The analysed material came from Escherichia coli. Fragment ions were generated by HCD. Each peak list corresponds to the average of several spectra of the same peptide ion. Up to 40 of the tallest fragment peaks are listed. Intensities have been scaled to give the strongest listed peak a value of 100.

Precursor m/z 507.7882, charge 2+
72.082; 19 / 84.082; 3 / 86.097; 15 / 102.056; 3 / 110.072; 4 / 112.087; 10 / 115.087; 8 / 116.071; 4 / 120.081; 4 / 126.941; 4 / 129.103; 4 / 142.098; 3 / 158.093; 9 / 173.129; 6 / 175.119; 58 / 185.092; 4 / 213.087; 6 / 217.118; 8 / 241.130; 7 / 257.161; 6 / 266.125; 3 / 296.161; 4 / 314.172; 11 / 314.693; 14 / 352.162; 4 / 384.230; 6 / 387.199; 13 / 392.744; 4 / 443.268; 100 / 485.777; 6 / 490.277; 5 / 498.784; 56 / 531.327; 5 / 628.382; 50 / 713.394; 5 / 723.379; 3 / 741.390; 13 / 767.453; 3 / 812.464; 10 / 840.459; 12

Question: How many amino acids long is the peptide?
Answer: Its length is 9 residues.

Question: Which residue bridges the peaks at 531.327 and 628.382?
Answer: Taking the difference yields 97.055, in agreement with proline (P), residue mass 97.053.

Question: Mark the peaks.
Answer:
175.119,y1 +R
531.327,y5
628.382,y6 +P
314.693,y6^2+
392.744,y7^2+ +R
443.268,y8^2+ +T
387.199,b3 +ETR
741.390,b7
840.459,b8 +V
158.093,y1-17
257.161,y2-17
767.453,y7-17
384.230,y7-17^2+
213.087,b2-18
723.379,b7-18
102.056,a1
713.394,a7
812.464,a8
498.784,p-18^2+
72.082,imm. V
86.097,imm. L/I
112.087,imm. R-17

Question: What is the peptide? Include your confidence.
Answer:
1. ETRPGSIVR (confidence 99%)

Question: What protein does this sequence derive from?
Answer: Small ribosomal subunit protein bS1 (rpsA, P0AG67), residues 17 to 25.

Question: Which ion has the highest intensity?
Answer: The peak at m/z 443.268 is the ion y8^2+, which here means the last 8 residues (TRPGSIVR), charge 2+.